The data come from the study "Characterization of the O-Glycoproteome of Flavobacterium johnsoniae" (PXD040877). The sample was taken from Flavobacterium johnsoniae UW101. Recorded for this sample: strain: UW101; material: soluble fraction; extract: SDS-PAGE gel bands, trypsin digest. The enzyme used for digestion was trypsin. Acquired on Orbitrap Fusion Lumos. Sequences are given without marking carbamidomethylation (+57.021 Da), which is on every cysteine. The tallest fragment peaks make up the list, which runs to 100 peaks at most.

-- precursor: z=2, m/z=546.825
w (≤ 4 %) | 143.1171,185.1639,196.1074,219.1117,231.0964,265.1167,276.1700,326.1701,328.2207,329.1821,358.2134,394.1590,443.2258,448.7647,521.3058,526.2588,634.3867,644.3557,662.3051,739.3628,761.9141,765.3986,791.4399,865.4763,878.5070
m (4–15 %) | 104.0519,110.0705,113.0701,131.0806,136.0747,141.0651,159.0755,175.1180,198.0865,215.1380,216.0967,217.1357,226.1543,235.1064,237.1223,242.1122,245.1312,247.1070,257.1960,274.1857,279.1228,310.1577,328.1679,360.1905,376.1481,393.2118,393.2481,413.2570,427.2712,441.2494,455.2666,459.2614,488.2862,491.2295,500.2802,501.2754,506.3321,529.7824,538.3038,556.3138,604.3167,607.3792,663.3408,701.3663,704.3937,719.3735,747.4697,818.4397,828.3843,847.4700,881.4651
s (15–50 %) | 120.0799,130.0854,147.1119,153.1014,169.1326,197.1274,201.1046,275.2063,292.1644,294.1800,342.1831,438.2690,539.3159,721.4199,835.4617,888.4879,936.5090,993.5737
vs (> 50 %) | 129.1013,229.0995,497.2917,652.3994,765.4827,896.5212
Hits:
* VPMIITYKK 99%
Molecular formula: C52H89N11O12S | Theoretical neutral mass: 1091.6413 Da | Share of listed intensity explained: 68% | Bond coverage: 8 of 8 | From protein: prolyl oligopeptidase (Fjoh_1313, A5FKD2) | Protein positions: 446-454 | Neutral mass: 1091.635 Da | Stretches of unproven order: none
Matched peaks: 104.0519 (Imm-M), 129.1013 (y1-H2O), 130.0854 (y1-NH3), 136.0747 (Imm-Y), 147.1119 (y1), 169.1326 (a2), 197.1274 (b2), 201.1046 (internal-PM-CO), 215.1380 (internal-IT), 217.1357 (internal-MI-CO), 229.0995 (internal-PM), 237.1223 (internal-TY-CO), 245.1312 (internal-MI), 247.1070 (internal-TY-H2O), 257.1960 (y2-H2O), 265.1167 (internal-TY), 275.2063 (y2), 292.1644 (internal-YK), 310.1577 (b3-H2O), 328.1679 (b3), 328.2207 (internal-IIT), 342.1831 (internal-PMI), 358.2134 (internal-MII), 393.2118 (internal-TYK), 413.2570 (a4), 438.2690 (y3), 441.2494 (b4), 448.7647 (y7^2), 455.2666 (internal-PMII), 459.2614 (internal-MIIT), 488.2862 (y8-H2O^2), 497.2917 (y8^2), 521.3058 (y4-H2O), 539.3159 (y4), 556.3138 (internal-PMIIT), 634.3867 (y5-H2O), 652.3994 (y5), 719.3735 (internal-PMIITY), 747.4697 (y6-H2O), 765.4827 (y6), 818.4397 (b7), 878.5070 (y7-H2O), 896.5212 (y7), 993.5737 (y8)
Likely co-fragmented peptide: GTTNNTLVFK, charge 2, m/z 547.79; its peaks: 159.0755 (b2), 294.1800 (y2), 393.2481 (y3), 506.3321 (y4), 607.3792 (y5), 721.4199 (y6), 835.4617 (y7), 936.5090 (y8)